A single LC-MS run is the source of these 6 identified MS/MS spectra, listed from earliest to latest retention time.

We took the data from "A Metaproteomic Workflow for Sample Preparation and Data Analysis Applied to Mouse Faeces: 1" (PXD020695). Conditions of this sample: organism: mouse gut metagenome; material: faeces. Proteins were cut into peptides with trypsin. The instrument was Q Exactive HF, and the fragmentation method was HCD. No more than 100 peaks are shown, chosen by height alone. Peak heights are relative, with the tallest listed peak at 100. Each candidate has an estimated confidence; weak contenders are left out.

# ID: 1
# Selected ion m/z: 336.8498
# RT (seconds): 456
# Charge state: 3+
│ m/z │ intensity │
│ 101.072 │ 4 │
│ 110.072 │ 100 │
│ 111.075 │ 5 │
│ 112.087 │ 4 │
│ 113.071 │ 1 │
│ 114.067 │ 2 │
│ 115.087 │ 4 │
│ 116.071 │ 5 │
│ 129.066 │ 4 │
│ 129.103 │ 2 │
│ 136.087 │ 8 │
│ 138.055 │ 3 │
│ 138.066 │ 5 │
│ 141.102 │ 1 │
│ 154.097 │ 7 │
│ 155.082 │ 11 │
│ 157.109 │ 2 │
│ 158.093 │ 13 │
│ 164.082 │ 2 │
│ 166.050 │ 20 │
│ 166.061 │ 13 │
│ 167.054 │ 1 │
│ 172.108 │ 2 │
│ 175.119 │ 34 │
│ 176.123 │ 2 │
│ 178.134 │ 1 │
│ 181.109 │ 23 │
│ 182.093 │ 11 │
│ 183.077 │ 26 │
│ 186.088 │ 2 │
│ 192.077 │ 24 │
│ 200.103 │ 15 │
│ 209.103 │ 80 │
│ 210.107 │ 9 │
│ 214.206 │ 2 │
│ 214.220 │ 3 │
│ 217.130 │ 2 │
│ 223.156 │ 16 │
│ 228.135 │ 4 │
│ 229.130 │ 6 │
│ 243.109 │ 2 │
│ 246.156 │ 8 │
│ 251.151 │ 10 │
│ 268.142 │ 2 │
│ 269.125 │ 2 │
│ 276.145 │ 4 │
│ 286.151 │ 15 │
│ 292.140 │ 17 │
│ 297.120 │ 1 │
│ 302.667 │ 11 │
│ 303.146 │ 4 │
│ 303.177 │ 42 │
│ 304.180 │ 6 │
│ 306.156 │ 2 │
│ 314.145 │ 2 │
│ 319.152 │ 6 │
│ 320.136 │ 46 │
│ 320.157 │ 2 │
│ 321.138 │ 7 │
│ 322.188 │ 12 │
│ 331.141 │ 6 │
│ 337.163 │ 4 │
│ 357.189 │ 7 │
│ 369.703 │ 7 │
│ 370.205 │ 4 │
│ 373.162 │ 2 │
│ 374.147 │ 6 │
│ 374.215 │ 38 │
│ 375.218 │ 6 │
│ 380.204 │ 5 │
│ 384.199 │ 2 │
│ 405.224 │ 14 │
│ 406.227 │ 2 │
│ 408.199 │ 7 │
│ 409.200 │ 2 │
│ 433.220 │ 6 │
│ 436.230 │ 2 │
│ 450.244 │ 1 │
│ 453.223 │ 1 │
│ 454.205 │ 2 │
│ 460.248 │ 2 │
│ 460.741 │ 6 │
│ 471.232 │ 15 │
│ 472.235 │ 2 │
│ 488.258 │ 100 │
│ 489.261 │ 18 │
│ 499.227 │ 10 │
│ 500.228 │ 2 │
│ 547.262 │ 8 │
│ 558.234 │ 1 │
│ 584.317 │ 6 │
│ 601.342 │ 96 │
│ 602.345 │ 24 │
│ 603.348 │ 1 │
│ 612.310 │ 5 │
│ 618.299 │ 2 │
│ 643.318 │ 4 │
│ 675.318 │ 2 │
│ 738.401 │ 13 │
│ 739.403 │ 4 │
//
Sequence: AQAHINAGAR
Confidence: 99%
Could also be: none
Precursor error: +1.5 ppm
Cleavages seen: 8 of 9
Observed mass: 1007.528 Da
Fragment matches: 101.07 is immonium Q; 110.07 is immonium H; 111.08 is immonium H iso1; 112.09 is immonium R-NH3; 129.07 is int(AG); 157.11 is y1-H2O+; 158.09 is y1-NH3+; 172.11 is a2+; 175.12 is y1+; 176.12 is y1+ iso1; 181.11 is int(AH-CO); 182.09 is b2-H2O+; 183.08 is b2-NH3+; 186.09 is int(NA); 200.10 is b2+; 209.10 is int(AH); 210.11 is int(AH) iso1; 223.16 is int(HI-CO); 228.14 is int(IN); 229.13 is y2-NH3+; 243.11 is int(NAG); 246.16 is y2+; 251.15 is int(HI); 286.15 is y3-NH3+; 303.18 is y3+; 304.18 is y3+ iso1; 314.15 is int(NAGA); 322.19 is int(AHI); 337.16 is int(QAH); 357.19 is y4-NH3+; 369.70 is y7++; 370.21 is y7++ iso1; 374.22 is y4+; 375.22 is y4+ iso1; 380.20 is a4+; 405.22 is y8++; 408.20 is b4+; 409.20 is b4+ iso1; 436.23 is int(AHIN); 450.24 is int(QAHI); 460.74 is y9-NH3++; 471.23 is y5-NH3+; 472.24 is y5-NH3+ iso1; 488.26 is y5+; 489.26 is y5+ iso1; 584.32 is y6-NH3+; 601.34 is y6+; 602.35 is y6+ iso1; 603.35 is y6+ iso2; 618.30 is b6-NH3+; 738.40 is y7+; 739.40 is y7+ iso1

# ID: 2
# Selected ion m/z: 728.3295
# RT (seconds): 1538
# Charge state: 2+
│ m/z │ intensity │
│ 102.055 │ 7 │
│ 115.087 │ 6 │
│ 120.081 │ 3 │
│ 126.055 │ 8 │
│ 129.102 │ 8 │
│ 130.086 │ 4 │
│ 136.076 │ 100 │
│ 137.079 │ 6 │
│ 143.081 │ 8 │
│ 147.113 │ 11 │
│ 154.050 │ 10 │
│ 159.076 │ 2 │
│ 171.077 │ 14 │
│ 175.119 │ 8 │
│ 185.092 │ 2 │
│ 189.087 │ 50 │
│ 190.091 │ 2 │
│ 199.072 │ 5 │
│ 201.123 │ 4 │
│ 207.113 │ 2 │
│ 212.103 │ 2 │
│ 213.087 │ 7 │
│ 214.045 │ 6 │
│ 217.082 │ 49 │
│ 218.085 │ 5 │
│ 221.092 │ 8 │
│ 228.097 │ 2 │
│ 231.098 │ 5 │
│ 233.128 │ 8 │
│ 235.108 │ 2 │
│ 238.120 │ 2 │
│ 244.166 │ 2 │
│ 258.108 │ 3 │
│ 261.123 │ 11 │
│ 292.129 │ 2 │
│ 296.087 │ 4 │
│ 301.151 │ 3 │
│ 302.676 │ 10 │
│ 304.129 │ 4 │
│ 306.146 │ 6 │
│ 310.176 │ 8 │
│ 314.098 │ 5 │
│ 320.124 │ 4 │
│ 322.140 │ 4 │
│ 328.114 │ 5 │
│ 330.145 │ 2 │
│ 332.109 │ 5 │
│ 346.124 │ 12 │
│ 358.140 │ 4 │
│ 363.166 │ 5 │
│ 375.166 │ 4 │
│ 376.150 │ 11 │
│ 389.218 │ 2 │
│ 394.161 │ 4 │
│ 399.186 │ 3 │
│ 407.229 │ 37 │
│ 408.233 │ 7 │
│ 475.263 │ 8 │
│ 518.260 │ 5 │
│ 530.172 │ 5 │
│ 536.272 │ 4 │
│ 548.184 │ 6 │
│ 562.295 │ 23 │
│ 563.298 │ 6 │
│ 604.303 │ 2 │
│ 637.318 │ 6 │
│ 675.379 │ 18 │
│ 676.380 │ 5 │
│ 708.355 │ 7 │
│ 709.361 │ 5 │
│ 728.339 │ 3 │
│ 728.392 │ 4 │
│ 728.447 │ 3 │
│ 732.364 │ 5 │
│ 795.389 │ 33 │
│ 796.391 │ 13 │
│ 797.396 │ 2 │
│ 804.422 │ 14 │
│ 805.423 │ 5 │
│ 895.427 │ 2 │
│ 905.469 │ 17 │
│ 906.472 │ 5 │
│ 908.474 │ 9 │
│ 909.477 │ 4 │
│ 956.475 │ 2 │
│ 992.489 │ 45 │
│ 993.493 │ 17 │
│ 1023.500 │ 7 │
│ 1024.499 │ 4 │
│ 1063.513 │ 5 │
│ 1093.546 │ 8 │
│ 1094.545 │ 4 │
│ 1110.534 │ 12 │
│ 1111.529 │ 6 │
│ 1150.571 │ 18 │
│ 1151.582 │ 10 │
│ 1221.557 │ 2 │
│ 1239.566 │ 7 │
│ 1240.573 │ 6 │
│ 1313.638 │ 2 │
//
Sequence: SEESDISATEPYK
Confidence: 99%
Could also be: none
Precursor error: +2.2 ppm
Cleavages seen: 11 of 12
Observed mass: 1454.644 Da
Fragment matches: 102.06 is immonium E; 129.10 is y1-H2O+; 130.09 is y1-NH3+; 136.08 is immonium Y; 137.08 is immonium Y iso1; 147.11 is y1+; 159.08 is int(SA); 189.09 is a2+; 190.09 is a2+ iso1; 199.07 is b2-H2O+; 201.12 is int(IS); 213.09 is int(TE-H2O); 217.08 is b2+; 218.09 is b2+ iso1; 231.10 is int(TE); 233.13 is int(PY-CO); 261.12 is int(PY); 310.18 is y2+; 314.10 is int(ESD-H2O); 328.11 is b3-H2O+; 332.11 is int(ESD); 346.12 is b3+; 389.22 is y3-H2O+; 399.19 is int(ATEP); 407.23 is y3+; 408.23 is y3+ iso1; 518.26 is y4-H2O+; 530.17 is b5-H2O+; 536.27 is y4+; 548.18 is b5+; 637.32 is y5+; 708.36 is y6+; 709.36 is y6+ iso1; 795.39 is y7+; 796.39 is y7+ iso1; 797.40 is y7+ iso2; 908.47 is y8+; 909.48 is y8+ iso1; 1023.50 is y9+; 1024.50 is y9+ iso1; 1110.53 is y10+; 1111.53 is y10+ iso1; 1221.56 is y11-H2O+; 1239.57 is y11+; 1240.57 is y11+ iso1

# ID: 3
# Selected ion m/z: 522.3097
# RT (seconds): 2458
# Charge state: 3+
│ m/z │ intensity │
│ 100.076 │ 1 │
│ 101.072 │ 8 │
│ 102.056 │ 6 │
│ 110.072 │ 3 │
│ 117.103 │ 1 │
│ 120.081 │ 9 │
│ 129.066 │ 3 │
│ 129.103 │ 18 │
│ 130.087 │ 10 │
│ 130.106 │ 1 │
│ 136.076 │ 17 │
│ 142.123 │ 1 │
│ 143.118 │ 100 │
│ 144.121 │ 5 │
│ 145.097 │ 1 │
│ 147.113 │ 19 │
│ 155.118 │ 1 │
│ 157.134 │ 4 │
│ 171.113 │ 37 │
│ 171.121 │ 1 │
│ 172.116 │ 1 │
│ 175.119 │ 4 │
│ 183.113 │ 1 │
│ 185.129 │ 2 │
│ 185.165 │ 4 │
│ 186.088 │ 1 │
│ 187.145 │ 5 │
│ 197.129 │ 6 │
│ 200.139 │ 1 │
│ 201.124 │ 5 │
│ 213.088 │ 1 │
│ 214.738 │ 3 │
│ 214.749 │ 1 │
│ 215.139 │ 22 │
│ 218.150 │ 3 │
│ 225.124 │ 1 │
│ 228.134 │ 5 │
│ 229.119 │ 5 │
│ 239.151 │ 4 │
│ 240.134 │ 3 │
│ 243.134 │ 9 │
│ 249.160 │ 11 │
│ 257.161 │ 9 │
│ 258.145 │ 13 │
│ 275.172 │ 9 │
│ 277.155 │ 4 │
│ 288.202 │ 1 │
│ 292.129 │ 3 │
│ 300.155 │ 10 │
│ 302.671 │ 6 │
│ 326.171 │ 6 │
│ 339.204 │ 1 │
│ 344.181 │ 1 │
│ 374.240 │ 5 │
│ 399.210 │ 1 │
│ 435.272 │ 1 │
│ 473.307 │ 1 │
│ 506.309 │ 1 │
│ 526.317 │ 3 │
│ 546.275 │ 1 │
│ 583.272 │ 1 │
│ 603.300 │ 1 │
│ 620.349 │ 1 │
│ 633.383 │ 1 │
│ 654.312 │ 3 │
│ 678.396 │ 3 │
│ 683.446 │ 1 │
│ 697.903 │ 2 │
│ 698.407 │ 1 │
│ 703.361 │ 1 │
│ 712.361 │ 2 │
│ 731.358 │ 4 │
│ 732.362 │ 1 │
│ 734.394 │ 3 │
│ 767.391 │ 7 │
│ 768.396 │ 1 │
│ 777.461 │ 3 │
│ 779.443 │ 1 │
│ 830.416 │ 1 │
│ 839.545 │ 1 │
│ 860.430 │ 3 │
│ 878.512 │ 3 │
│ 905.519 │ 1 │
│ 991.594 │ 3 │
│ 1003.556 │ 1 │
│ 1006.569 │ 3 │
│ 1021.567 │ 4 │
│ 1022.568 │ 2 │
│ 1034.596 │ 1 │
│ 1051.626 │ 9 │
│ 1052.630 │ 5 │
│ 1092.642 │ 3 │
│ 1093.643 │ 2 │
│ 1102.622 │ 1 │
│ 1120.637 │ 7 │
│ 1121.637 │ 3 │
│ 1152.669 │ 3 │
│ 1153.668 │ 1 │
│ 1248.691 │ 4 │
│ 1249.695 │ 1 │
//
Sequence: AVEITPDRPIVVQK
Confidence: 99%
Could also be: none
Precursor error: +5.6 ppm
Cleavages seen: 10 of 13
Observed mass: 1563.907 Da
Fragment matches: 101.07 is immonium Q; 102.06 is immonium E; 129.10 is y1-H2O+; 130.09 is y1-NH3+; 130.11 is y1-H2O+ iso1; 143.12 is a2+; 144.12 is a2+ iso1; 147.11 is y1+; 171.11 is b2+; 172.12 is b2+ iso1; 187.15 is int(IT-CO); 197.13 is int(IT-H2O); 200.14 is int(VQ-CO); 201.12 is int(VE-CO); 213.09 is int(PD); 215.14 is int(IT); 225.12 is int(EI-H2O); 228.13 is int(VQ); 229.12 is int(VE); 243.13 is int(EI); 257.16 is y2-H2O+; 258.15 is y2-NH3+; 275.17 is y2+; 300.16 is b3+; 326.17 is int(EIT-H2O); 344.18 is int(EIT); 374.24 is y3+; 473.31 is y4+; 526.32 is y9++; 633.38 is y11++; 678.40 is int(PDRPIV); 683.45 is y6+; 697.90 is y12++; 698.41 is y12++ iso1; 839.55 is y7+; 1034.60 is y9-NH3+; 1051.63 is y9+; 1052.63 is y9+ iso1; 1152.67 is y10+; 1153.67 is y10+ iso1

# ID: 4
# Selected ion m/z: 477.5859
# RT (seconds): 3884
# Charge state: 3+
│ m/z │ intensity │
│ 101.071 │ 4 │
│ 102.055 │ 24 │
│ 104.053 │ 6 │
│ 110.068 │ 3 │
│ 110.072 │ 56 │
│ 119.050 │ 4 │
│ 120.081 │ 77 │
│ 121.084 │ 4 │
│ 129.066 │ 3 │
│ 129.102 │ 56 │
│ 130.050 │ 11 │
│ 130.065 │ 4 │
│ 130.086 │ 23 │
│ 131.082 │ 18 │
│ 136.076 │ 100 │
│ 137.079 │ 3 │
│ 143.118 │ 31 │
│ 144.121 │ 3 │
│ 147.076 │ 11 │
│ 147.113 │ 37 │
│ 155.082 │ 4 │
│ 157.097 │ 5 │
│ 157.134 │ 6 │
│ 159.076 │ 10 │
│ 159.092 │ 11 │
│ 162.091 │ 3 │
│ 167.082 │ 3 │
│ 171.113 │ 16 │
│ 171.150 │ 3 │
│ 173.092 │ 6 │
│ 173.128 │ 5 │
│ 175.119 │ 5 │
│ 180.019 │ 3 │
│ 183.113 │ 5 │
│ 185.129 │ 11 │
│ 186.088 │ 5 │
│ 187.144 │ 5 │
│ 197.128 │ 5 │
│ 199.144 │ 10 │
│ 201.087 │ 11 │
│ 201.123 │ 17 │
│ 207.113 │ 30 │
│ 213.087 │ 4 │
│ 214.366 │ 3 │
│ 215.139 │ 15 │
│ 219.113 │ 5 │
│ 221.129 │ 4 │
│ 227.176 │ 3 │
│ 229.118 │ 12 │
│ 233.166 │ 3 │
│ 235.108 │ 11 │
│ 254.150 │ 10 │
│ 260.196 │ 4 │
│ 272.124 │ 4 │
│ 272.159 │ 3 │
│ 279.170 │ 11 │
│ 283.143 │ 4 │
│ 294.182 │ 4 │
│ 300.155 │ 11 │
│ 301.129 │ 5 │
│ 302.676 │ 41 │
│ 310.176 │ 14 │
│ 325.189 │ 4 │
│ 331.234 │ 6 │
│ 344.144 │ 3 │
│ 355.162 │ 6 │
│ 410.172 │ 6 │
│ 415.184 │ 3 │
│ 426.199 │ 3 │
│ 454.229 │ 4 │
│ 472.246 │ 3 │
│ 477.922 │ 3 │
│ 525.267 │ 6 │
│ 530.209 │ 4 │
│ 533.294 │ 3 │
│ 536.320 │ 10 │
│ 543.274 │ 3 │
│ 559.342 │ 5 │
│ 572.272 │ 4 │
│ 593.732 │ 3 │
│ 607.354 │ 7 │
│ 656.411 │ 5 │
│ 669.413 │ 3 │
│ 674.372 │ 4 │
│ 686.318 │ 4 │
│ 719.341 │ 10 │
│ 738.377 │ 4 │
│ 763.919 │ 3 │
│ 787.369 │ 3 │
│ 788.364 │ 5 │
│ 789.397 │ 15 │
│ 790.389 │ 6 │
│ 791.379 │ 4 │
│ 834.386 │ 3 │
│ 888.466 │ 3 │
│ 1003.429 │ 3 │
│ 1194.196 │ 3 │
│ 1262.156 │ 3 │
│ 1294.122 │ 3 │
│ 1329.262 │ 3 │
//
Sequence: AEATVAVDDLDAIK
Confidence: 90%
Could also be: none
Precursor error: +4.1 ppm
Cleavages seen: 9 of 13
Observed mass: 1429.736 Da
Fragment matches: 102.06 is immonium E; 129.10 is y1-H2O+; 130.09 is y1-NH3+; 147.11 is y1+; 173.09 is a2+; 201.09 is b2+; 260.20 is y2+; 272.12 is b3+; 331.23 is y3+; 355.16 is b4-H2O+; 454.23 is b5-H2O+; 525.27 is b6-H2O+; 543.27 is b6+; 559.34 is y5+; 674.37 is y6+; 789.40 is y7+; 888.47 is y8+

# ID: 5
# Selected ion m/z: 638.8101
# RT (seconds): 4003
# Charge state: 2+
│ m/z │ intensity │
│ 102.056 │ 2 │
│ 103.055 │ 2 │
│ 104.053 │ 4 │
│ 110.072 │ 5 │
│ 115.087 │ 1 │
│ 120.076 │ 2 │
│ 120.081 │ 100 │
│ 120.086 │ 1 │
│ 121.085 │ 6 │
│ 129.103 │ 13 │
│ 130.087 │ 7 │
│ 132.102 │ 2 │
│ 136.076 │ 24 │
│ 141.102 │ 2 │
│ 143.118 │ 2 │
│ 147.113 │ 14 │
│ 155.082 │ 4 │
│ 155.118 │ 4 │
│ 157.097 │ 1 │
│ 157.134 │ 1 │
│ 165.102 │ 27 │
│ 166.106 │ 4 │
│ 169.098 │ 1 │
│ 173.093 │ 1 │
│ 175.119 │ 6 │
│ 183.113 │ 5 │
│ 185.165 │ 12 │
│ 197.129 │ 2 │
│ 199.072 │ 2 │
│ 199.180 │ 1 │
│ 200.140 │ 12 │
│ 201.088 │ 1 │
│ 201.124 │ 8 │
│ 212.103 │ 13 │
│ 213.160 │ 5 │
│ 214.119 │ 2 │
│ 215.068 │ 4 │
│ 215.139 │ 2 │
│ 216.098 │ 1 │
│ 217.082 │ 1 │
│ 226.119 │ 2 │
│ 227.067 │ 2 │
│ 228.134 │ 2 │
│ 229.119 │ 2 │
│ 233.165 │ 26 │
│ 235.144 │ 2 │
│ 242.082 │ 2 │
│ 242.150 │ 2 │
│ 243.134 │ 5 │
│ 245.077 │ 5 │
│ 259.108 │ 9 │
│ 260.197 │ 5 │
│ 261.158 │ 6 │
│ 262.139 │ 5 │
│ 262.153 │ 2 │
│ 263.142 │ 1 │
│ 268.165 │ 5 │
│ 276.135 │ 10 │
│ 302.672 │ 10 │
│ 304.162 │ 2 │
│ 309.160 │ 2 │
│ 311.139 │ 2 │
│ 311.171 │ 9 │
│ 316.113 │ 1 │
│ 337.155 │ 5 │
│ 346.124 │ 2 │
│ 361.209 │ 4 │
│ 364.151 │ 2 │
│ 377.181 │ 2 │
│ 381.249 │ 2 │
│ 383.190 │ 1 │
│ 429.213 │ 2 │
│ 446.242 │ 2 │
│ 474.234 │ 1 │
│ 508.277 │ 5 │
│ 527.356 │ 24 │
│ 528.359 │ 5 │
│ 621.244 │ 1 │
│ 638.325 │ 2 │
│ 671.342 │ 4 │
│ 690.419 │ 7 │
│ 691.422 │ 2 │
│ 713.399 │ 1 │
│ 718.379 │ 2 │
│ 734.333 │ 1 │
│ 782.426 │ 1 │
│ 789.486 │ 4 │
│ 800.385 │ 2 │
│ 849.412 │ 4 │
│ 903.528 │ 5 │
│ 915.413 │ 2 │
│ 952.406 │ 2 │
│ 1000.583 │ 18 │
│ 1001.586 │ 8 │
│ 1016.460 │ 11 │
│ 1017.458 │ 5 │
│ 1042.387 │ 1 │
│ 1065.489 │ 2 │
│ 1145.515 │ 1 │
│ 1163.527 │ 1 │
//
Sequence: IFTDEYFVDK
Confidence: 99%
Could also be: none
Precursor error: +2.6 ppm
Cleavages seen: 9 of 9
Observed mass: 1275.606 Da
Fragment matches: 102.06 is immonium E; 120.08 is immonium F; 121.09 is immonium F iso1; 129.10 is y1-H2O+; 130.09 is y1-NH3+; 136.08 is immonium Y; 147.11 is y1+; 233.17 is a2+; 261.16 is b2+; 262.14 is y2+; 263.14 is y2+ iso1; 346.12 is int(TDE); 361.21 is y3+; 364.15 is int(FTD); 508.28 is y4+; 671.34 is y5+; 800.39 is y6+; 915.41 is y7+; 1016.46 is y8+; 1017.46 is y8+ iso1; 1145.52 is y9-H2O+; 1163.53 is y9+

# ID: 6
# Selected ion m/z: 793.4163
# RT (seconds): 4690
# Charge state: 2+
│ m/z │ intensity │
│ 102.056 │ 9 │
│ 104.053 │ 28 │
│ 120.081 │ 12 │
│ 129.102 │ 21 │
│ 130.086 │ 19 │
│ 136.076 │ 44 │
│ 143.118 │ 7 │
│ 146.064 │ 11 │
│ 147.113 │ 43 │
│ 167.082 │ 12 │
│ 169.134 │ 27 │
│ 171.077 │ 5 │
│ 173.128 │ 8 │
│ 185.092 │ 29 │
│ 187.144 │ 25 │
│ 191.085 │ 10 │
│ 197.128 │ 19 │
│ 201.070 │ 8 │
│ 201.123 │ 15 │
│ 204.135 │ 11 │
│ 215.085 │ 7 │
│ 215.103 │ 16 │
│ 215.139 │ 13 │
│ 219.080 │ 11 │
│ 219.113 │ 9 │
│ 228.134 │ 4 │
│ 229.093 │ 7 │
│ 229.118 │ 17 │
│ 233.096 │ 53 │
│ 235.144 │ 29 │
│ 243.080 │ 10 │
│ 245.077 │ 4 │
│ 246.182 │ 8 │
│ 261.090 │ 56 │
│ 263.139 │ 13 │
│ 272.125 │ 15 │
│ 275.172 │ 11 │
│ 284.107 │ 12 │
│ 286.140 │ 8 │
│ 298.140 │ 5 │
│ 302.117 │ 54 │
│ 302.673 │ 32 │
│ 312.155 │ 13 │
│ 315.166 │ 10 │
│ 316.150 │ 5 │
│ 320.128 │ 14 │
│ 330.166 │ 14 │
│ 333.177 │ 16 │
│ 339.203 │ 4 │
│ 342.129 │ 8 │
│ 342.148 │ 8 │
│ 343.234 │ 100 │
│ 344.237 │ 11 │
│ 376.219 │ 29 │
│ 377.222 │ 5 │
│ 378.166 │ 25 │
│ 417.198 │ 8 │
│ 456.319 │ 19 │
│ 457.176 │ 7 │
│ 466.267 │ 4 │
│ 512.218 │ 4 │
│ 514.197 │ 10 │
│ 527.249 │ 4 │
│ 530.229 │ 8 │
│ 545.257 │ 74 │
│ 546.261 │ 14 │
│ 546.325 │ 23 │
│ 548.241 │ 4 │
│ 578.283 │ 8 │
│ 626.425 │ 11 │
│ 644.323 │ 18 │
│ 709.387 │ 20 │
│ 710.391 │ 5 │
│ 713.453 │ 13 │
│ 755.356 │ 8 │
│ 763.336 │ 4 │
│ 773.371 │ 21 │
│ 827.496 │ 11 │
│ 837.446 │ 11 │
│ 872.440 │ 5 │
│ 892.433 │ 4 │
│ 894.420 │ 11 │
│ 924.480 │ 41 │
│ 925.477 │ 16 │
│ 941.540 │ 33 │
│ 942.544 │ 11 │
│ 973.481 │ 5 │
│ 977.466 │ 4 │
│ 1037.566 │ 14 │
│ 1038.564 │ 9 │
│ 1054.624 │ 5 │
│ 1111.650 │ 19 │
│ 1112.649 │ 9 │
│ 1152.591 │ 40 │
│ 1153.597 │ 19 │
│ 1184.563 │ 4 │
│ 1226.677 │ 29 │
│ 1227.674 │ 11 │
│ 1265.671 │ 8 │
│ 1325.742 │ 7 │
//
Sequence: EMVDGLNNSGLLPVK
Confidence: 99%
Could also be: none
Precursor error: -0.1 ppm
Cleavages seen: 12 of 14
Observed mass: 1584.818 Da
Fragment matches: 102.06 is a1+; 104.05 is immonium M; 129.10 is y1-H2O+; 130.09 is y1-NH3+; 147.11 is y1+; 233.10 is a2+; 243.08 is b2-H2O+; 246.18 is y2+; 261.09 is b2+; 272.13 is int(VDG); 286.14 is int(DGL); 342.15 is b3-H2O+; 343.23 is y3+; 344.24 is y3+ iso1; 456.32 is y4+; 457.18 is b4-H2O+; 514.20 is b5-H2O+; 626.43 is y6+; 713.45 is y7+; 827.50 is y8+; 941.54 is y9+; 942.54 is y9+ iso1; 1054.62 is y10+; 1111.65 is y11+; 1112.65 is y11+ iso1; 1226.68 is y12+; 1227.67 is y12+ iso1; 1325.74 is y13+